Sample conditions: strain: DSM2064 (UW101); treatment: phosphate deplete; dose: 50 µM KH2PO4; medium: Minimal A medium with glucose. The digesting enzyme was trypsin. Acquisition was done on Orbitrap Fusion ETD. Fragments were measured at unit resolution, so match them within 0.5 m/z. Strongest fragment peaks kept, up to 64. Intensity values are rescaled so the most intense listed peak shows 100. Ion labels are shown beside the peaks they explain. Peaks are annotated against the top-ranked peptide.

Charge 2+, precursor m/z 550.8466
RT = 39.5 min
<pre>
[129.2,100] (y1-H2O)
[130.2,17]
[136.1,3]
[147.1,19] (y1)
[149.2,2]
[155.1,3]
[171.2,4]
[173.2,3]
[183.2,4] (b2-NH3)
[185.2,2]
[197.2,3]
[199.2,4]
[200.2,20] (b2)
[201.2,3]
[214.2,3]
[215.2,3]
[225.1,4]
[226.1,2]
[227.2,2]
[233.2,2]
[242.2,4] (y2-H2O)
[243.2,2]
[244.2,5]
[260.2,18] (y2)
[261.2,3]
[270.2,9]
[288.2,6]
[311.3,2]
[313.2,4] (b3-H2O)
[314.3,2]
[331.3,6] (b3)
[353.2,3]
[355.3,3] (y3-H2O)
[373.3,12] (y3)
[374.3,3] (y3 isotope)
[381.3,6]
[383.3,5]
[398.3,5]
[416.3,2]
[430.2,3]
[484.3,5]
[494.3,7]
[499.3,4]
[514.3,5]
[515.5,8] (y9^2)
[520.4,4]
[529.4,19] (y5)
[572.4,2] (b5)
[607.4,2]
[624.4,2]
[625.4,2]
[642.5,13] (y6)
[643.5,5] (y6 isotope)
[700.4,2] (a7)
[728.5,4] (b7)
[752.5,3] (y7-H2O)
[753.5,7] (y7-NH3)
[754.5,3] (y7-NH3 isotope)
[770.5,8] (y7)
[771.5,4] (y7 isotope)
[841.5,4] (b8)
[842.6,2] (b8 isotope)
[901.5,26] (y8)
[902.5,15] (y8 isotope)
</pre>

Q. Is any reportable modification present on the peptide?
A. No modifications to list.

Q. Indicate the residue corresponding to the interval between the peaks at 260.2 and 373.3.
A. The separation is 113.1, consistent with leucine or isoleucine (L/I) at residue mass 113.1.

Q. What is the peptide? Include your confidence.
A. AKMQLGVLLK, high